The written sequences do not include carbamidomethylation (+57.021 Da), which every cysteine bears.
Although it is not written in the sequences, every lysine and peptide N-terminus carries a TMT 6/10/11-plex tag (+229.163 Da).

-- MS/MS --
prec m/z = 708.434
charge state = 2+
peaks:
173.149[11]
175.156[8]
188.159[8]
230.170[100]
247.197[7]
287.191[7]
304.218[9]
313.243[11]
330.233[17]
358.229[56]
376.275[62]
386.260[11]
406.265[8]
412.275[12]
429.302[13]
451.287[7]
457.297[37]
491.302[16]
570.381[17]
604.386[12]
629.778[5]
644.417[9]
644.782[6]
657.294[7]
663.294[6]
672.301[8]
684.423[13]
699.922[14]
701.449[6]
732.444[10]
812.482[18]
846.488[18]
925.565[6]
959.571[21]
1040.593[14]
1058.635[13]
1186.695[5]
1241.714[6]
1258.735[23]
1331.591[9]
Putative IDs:
  QVLNQIDK - 0.99
Matched intensity: 71%
Cleavages seen: 7 of 7
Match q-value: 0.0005
Species: Mus musculus
Measured neutral mass: 1414.853 Da
Annotation: 230.170 [whole tag] | 330.233 [a1] | 358.229 [b1] | 376.275 [y1] | 429.302 [a2] | 457.297 [b2] | 491.302 [y2] | 570.381 [b3] | 604.386 [y3] | 684.423 [b4] | 699.922 [precursor-NH3++] | 732.444 [y4] | 812.482 [b5] | 846.488 [y5] | 925.565 [b6] | 959.571 [y6] | 1040.593 [b7] | 1058.635 [y7]

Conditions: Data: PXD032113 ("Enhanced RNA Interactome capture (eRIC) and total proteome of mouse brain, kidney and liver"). Organism: Mus musculus. Sample conditions: strain: C57BL/6J; genotype: wild type. For digestion, trypsin was used. The instrument was Orbitrap Fusion Lumos.